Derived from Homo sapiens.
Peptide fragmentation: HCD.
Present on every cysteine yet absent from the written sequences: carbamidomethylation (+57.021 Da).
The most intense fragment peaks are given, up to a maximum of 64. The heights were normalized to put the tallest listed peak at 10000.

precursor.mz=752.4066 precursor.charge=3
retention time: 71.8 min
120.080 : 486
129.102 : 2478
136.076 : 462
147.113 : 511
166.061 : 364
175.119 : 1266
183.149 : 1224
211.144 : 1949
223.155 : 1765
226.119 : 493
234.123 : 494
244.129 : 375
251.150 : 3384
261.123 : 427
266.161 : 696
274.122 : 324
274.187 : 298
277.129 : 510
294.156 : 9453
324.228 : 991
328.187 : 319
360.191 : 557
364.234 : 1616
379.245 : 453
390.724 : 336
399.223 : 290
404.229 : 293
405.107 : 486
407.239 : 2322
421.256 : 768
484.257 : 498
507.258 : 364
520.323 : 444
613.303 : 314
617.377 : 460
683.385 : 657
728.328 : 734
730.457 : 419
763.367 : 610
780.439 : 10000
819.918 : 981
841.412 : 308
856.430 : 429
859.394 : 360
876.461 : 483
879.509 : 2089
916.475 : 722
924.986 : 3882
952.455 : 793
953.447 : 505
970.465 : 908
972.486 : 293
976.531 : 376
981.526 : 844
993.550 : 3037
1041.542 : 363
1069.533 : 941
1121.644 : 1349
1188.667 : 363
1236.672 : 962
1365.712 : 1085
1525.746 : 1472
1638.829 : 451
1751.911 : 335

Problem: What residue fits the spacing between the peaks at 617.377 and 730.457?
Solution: The peaks are 113.080 apart, matching leucine or isoleucine (L/I) with residue mass 113.084.

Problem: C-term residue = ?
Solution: Arginine (R).

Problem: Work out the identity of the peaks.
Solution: 175.119 is y1+, 274.187 is y2+, 421.256 is y3+, 520.323 is y4+, 683.385 is y5+, 780.439 is y6+, 390.724 is y6++, 879.509 is y7+, 993.550 is y8+, 1121.644 is y9+, 1236.672 is y10+, 1365.712 is y11+, 1525.746 is y12+, 1638.829 is y13+, 819.918 is y13++, 1751.911 is y14+, 876.461 is y14++, 924.986 is y15++, 981.526 is y16++, 294.156 is b2+, 407.239 is b3+, 617.377 is b5+, 730.457 is b6+, 404.229 is y3-NH3+, 976.531 is y8-NH3+, 916.475 is y15-NH3++, 1041.542 is y17-NH3++, 129.102 is a1+, 266.161 is a2+, 379.245 is a3+, 183.149 is internal-LP-CO, 211.144 is internal-LP, 223.155 is internal-HL-CO, 244.129 is internal-DK, 251.150 is internal-HL, 261.123 is internal-PY, 274.122 is internal-LC, 324.228 is internal-LPL, 360.191 is internal-VPY, 405.107 is internal-CED, 484.257 is internal-PLLC, 507.258 is internal-PYVF, 613.303 is internal-PLLCE, 728.328 is internal-PLLCED, 120.080 is imm. F, 136.076 is imm. Y

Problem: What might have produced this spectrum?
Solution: [Carbamyl]-LHLPLLCEDKNVPYVFVR
Confidence in the match: confident

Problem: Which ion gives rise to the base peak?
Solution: m/z 780.439 corresponds to y6+, i.e. the last 6 residues (PYVFVR), charge 1+.

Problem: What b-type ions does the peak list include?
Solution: b2, b3, b5 and b6.